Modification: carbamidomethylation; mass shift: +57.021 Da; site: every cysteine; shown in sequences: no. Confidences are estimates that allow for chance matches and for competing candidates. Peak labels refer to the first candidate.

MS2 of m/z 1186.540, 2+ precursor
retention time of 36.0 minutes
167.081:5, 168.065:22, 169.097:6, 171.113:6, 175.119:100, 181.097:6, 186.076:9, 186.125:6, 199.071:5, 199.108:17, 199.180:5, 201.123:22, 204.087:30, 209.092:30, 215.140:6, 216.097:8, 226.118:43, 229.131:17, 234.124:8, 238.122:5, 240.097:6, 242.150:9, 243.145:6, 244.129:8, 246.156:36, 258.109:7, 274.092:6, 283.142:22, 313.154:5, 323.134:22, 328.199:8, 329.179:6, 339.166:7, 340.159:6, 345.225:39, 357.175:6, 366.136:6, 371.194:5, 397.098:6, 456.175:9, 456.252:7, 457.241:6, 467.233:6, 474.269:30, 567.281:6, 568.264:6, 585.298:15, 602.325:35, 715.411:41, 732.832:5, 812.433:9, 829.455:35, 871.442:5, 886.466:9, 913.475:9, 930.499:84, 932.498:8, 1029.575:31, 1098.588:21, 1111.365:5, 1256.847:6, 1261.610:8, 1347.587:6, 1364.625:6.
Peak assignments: 175.119 [y1] | 246.156 [y2] | 345.225 [y3] | 474.269 [y4] | 602.325 [y5] | 715.411 [y6] | 829.455 [y7] | 930.499 [y8] | 1029.575 [y9] | 229.131 [y2-NH3] | 328.199 [y3-NH3] | 456.252 [y4-H2O] | 457.241 [y4-NH3] | 585.298 [y5-NH3] | 812.433 [y7-NH3] | 913.475 [y8-NH3] | 171.113 [internal VA] | 201.123 [internal VT] | 216.097 [internal TN] | 240.097 [internal QE-H2O] | 242.150 [internal LQ] | 244.129 [internal N(deam)K] | 258.109 [internal QE] | 339.166 [internal QEV-H2O] | 357.175 [internal QEV] | 371.194 [internal LQE]
Candidate: (carb)-NFYDN(deam)KDLECVTNLQEVAR - likely, 70%; or (carb)-N(deam)FYDNKDLECVTNLQEVAR - long shot, 25%
The doubt is over which residue is modified.
From protein: Lysosomal protective protein (CTSA, P10619)
Position in protein: 247-265
Organism: Homo sapiens

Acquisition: Species: Homo sapiens. Experimental condition: material: urinary exosomes. Fragmentation mode: HCD.